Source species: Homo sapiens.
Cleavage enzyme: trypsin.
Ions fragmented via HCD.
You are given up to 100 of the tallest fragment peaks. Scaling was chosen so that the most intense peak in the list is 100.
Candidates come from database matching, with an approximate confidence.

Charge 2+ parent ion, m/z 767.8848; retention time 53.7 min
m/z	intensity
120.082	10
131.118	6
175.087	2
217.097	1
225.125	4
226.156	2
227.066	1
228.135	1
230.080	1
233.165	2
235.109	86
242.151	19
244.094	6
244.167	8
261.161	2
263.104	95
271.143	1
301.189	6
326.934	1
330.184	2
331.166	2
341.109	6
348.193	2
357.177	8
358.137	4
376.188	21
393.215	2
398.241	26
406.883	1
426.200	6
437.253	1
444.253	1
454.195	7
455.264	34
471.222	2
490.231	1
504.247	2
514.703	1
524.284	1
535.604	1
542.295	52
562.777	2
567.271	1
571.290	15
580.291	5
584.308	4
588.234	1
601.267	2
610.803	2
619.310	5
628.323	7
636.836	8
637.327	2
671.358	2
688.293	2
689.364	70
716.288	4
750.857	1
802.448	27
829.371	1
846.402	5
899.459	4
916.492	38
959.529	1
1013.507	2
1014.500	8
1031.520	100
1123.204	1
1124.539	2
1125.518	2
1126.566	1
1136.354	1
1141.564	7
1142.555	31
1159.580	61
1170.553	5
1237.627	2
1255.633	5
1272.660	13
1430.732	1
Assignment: DFLQDNLFSGPGPK
How sure: confident, 99%
Molecular formula: C70H103N17O22
Calculated monoisotopic mass: 1533.7464 Da
Precursor error: +5.7 ppm
Explained intensity: 91%
Bond coverage: 11 of 13
Protein: Uncharacterized protein C1orf94 (C1orf94, Q6P1W5)
Position in protein: 268-281
Organism: Homo sapiens
Neutral mass: 1533.755 Da
Order taken from the database: D1-F2, P13-K14
What each peak is:
- 1031.520: y10
- 263.104: b2
- 235.109: a2
- 689.364: y7
- 1159.580: y11
- 542.295: y6
- 916.492: y9
- 455.264: y5
- 1142.555: y11-NH3
- 802.448: y8
- 398.241: y4
- 376.188: b3
- 242.151: internal LQ
- 571.290: y11-H2O++
- 1272.660: y12
- 120.082: imm. F
- 244.167: y2
- 636.836: y12++
- 357.177: internal LQD
- 1014.500: y10-NH3
- 1141.564: y11-H2O
- 628.323: y12-NH3++
- 244.094: internal QD
- 301.189: y3
- 580.291: y11++
- 846.402: b7
- 1255.633: y12-NH3
- 716.288: b6-NH3
- 899.459: y9-NH3
- 358.137: internal QDN
- 233.165: internal FL-CO
- 1013.507: y10-H2O
- 504.247: b4
- 671.358: y7-H2O
- 393.215: y8-NH3++
- 261.161: internal FL
- 348.193: a3
- 601.267: b5-H2O
- 471.222: internal LQDN
- 226.156: y2-H2O
- 829.371: b7-NH3
- 490.231: internal DNLF
- 230.080: internal DN
- 524.284: y6-H2O
- 228.135: internal NL